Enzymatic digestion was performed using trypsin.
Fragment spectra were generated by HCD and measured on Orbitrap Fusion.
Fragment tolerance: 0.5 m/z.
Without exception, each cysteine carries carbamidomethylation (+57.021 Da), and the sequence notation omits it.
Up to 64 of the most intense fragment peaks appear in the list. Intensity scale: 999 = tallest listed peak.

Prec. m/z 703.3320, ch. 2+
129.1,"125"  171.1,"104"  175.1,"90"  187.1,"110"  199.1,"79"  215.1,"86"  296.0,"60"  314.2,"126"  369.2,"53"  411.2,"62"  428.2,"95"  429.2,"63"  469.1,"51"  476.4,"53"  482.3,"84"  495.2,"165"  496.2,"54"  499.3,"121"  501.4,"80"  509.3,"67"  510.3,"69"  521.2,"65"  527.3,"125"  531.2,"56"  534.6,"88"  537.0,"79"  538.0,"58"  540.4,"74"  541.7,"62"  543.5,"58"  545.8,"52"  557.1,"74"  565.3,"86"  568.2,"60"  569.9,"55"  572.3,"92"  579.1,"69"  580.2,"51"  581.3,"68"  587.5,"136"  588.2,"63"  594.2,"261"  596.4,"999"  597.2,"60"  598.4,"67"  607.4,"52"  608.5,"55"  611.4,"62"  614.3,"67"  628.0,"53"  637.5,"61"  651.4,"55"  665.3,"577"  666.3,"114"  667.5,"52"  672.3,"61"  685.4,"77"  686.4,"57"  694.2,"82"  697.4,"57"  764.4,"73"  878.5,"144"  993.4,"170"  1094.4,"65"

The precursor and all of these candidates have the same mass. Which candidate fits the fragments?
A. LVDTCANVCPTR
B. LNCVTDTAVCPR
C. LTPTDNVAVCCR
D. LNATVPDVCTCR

Answer: C, LTPTDNVAVCCR. Matched b and y ions stand at 3 for A, 4 for B, 10 for C and 3 for D.

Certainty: almost certain, 99%
Interpreted peaks: 175.1 y1, 187.1 a2, 215.1 b2, 495.2 y3, 496.2 y3 M+1, 510.3 b5-H2O, 587.5 y10-H2O^2+, 594.2 y4, 596.4 y10^2+, 614.3 a6, 665.3 y5, 666.3 y5 M+1, 694.2 precursor-H2O^2+, 764.4 y6, 878.5 y7, 993.4 y8, 1094.4 y9